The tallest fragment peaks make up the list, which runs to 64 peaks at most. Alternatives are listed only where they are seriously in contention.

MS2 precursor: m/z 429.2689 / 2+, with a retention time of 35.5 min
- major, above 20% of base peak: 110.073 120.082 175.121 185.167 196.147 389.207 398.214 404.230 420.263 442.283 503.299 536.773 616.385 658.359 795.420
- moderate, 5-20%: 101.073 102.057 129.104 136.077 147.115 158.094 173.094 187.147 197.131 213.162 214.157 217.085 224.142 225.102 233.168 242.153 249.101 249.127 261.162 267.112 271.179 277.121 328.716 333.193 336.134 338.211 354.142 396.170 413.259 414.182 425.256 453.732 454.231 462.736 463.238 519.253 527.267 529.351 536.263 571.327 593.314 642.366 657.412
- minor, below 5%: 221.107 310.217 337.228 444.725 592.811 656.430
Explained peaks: y1 (175.121), y3 (333.193), y4 (404.230), y5 (503.299), y6 (616.385), b2 (242.153), y1-NH3 (158.094), b2-H2O (224.142), b3-H2O (337.228), b3-NH3 (338.211), a1 (101.073), a2 (214.157), prec-H2O++ (420.263)
Ranking: {"QLIVATGR": 0.99}
Chemical formula: C37H68N12O11
Calculated mass: 856.5131 Da
Mass error: +11.9 ppm
Neutral mass: 856.523 Da
Another precursor seems to contribute: VIFEHSEPAVR, charge 3, m/z 428.57; its peaks: b2 (213.162), y4 (442.283), y5 (571.327), y6 (658.359), y7 (795.420)

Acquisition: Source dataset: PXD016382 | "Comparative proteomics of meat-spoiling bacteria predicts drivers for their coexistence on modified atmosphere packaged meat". Sample details: material: bacterial cells; medium: meat simulation medium; time: exponential growth phase. Protein digestion was performed with trypsin. The mass spectrometer used was Q Exactive HF-X, with HCD as the fragmentation method.